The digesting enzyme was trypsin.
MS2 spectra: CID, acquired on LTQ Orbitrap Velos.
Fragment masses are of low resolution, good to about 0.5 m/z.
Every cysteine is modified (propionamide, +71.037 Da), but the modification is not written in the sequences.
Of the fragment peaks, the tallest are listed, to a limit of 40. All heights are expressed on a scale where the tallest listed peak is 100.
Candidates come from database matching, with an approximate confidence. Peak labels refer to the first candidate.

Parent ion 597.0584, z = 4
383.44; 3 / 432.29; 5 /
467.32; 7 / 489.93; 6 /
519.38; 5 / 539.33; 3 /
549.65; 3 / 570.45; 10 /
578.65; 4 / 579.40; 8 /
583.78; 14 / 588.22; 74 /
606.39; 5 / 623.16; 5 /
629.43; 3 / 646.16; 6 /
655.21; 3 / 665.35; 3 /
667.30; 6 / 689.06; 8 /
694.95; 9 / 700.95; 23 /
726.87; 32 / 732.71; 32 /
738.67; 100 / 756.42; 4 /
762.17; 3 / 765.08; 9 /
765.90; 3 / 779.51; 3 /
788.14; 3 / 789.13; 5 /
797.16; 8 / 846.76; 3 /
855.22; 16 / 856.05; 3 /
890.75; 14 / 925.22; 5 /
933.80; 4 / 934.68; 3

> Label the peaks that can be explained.
* 432.29 = y4
* 519.38 = y5
* 570.45 = b16+++
* 606.39 = y6
* 629.43 = y12++
* 694.95 = y20-H2O+++
* 700.95 = y20+++
* 738.67 = y21+++
* 797.16 = y15++
* 855.22 = b16++
* 890.75 = b17++

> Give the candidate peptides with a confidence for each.
1) TALTGHLVFSTLHTNDASSGVTR - 99%